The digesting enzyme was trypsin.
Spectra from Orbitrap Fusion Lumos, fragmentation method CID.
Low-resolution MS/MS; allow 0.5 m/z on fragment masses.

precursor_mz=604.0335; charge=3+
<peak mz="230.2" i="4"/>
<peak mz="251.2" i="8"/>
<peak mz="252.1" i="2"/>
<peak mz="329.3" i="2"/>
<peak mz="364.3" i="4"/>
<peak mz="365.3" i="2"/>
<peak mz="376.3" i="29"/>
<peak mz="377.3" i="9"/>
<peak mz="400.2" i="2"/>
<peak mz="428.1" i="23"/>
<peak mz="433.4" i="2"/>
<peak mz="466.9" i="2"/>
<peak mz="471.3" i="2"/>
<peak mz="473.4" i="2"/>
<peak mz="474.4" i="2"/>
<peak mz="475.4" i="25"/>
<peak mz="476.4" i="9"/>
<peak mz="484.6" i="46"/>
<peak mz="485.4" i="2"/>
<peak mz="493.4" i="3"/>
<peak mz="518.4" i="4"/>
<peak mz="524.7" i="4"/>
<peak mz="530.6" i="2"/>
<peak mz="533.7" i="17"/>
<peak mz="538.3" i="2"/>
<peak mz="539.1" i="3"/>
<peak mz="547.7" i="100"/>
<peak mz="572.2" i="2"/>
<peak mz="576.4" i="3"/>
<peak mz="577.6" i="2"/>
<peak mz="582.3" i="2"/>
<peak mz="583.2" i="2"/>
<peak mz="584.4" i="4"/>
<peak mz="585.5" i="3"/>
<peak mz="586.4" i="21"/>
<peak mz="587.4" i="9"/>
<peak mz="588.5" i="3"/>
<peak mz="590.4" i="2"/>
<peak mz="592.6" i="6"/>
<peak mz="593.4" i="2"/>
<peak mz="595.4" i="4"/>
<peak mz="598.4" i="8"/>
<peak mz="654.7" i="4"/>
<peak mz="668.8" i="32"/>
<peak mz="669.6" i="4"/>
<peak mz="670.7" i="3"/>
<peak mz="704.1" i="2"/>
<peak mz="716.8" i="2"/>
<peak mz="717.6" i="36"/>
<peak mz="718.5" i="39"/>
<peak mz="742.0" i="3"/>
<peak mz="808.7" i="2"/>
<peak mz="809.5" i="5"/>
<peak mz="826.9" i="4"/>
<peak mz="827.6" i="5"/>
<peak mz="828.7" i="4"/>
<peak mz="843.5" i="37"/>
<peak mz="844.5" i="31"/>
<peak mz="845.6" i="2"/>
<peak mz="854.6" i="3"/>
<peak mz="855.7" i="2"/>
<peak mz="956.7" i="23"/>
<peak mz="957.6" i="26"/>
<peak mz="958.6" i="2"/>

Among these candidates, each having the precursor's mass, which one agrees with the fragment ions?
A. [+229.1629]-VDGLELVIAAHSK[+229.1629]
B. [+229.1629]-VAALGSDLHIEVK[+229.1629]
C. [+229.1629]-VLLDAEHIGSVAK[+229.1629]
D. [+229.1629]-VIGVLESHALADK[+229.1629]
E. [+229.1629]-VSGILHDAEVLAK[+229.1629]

Candidate B. In terms of matched b and y ions, the counts are 7 for A, 16 for B, 5 for C, 5 for D and 8 for E.

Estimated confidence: 99%
What each peak is: 376.3 y1, 377.3 y1 isotope, 428.1 y5++, 475.4 y2, 476.4 y2 isotope, 484.6 y6++, 547.7 b9++, 584.4 b4, 586.4 y3-H2O, 668.8 b11++, 717.6 y4, 843.5 b7, 854.6 y5, 855.7 y5 isotope, 956.7 b8